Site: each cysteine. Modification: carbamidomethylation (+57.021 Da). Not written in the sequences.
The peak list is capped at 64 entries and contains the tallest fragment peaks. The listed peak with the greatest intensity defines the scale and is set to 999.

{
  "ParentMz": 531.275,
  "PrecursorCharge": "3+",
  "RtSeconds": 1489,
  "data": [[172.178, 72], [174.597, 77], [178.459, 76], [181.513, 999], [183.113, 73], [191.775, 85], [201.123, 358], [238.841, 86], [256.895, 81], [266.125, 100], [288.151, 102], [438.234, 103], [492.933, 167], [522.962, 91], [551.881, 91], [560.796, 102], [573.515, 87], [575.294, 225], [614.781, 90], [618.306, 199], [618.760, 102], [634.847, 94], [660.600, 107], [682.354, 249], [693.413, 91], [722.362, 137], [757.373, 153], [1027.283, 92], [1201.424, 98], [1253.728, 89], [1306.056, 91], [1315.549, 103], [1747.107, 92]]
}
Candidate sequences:
- DLKDVADLFHQYK, probability 99%
PTMs: none | Elemental formula: C73H110N18O22 | Calculated monoisotopic mass: 1590.8042 Da | Bond coverage: 8 of 12 | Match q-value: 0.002 | Measured neutral mass: 1590.803 Da
Assignments:
- 438.23: y3+ +QYK
- 575.29: y4+ +H
- 288.15: y4++
- 722.36: y5+ +F
- 560.80: y9++
- 618.31: y10++ +D
- 682.35: y11++ +K
- 492.93: y12+++ +L
- 757.37: b7+
- 201.12: a2+

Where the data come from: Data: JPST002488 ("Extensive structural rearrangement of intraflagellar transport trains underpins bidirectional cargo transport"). The origin of the sample is Chlamydomonas reinhardtii. Recorded for this sample: strain: CC-4422 (dhc1b-3, mt+); genotype: dhc1b-3 temperature-sensitive dynein-2 heavy chain mutant; material: cilia; treatment: 34 °C for 10 hours, in situ DSSO cross-linking; medium: Tris-acetate-phosphate (TAP); extract: DSSO cross-linked peptides, size exclusion chromatography fraction; fraction: SEC A2. Proteolysis: trypsin. Instrument of acquisition: Orbitrap Eclipse.